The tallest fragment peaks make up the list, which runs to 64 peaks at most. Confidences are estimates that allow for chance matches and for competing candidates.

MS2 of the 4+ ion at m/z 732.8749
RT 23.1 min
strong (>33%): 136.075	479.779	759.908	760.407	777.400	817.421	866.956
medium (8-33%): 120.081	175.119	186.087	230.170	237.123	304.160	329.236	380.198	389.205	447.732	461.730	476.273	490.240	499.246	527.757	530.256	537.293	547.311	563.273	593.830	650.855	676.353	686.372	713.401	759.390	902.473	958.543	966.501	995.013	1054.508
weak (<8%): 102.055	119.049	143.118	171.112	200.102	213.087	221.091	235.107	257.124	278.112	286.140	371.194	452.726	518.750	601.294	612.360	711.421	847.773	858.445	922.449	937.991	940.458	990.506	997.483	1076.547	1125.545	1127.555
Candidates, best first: {"[TMT6plex]-VM[Oxidation]AETYGGAAVDFANIDK[TMT6plex]APEER": "99%"}
Mods: a TMT 6/10/11-plex tag on the N-terminus, oxidation on M2 and a TMT 6/10/11-plex tag on K18; Theoretical neutral mass: 2927.4741 Da; Intensity explained: 83%; Bond coverage: 21 of 22; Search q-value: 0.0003; Organism: Qipengyuania flava; Precursor neutral mass: 2927.470 Da; Order taken from the database: P20-E21
Explained peaks: 175.12 = y1, 304.16 = y2, 530.26 = y4, 601.29 = y5, 958.54 = y6, 479.78 = y6²⁺, 537.29 = y7²⁺, 593.83 = y8²⁺, 650.86 = y9²⁺, 686.37 = y10²⁺, 759.91 = y11²⁺, 817.42 = y12²⁺, 866.96 = y13²⁺, 902.47 = y14²⁺, 937.99 = y15²⁺, 966.50 = y16²⁺, 995.01 = y17²⁺, 1076.55 = y18²⁺, 329.24 = b1, 476.27 = b2, 547.31 = b3, 676.35 = b4, 777.40 = b5, 940.46 = b6, 997.48 = b7, 1054.51 = b8, 1125.55 = b9, 858.45 = y13-NH3²⁺, 713.40 = b5-CH4SO, 759.39 = b5-H2O, 922.45 = b6-H2O, 990.51 = b8-CH4SO, 143.12 = internal AV-CO, 171.11 = internal AV, 186.09 = internal AN, 200.10 = internal GAA, 221.09 = internal YG, 257.12 = internal GGAA, 278.11 = internal YGG, 286.14 = internal AVD, 102.06 = imm(E), 120.08 = imm(F), 136.08 = imm(Y), 230.17 = intact tag, 760.41 = y11²⁺ iso1

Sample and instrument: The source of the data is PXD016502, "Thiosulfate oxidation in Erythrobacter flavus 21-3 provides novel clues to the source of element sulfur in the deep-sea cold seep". The sample comes from Qipengyuania flava. Sample details: strain: 21-3; genome: CP032228; material: cells; genotype: wild type; medium: 2216E marine broth in artificial seawater. The proteins had been digested by trypsin. MS instrument: Q Exactive Plus | fragmentation: HCD.